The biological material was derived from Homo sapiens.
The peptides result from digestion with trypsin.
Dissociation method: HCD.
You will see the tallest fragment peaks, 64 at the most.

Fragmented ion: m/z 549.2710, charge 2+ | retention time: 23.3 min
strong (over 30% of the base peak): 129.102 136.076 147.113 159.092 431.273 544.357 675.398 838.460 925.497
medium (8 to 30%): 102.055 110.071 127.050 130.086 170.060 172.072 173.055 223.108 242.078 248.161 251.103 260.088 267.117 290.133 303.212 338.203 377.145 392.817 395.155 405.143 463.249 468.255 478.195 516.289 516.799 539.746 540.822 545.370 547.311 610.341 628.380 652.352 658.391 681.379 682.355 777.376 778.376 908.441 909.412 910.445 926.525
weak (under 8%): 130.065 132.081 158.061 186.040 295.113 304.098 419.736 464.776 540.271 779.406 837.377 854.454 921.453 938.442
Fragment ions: 675.398 is y5+; 136.076 is Imm-Y; 544.357 is y4+; 838.460 is y6+; 431.273 is y3+; 147.113 is y1+; 925.497 is y7+; 129.102 is y1-H2O+; 173.055 is b2+; 223.108 is SY-CO internal; 260.088 is b3+; 463.249 is y7++; 130.086 is y1-NH3+; 303.212 is y2+; 405.143 is b4-H2O+; 251.103 is SY internal; 267.117 is YM-CO internal; 242.078 is b3-H2O+; 338.203 is y5++; 540.271 is precursor-H2O++; 419.736 is y6++; 295.113 is YM internal
Best match: GN(deam)SYMIQRK
ID confidence: 0.99
Lower-ranked matches: -
Modifications: deamidation on N2
Monoisotopic mass: 1096.5335 Da
Mass error: -5.5 ppm
Matched intensity: 56%
Bonds covered: 7 of 8
Source protein: Integrin alpha-3 (ITGA3, P26006)
Species: Homo sapiens
Neutral mass: 1096.527 Da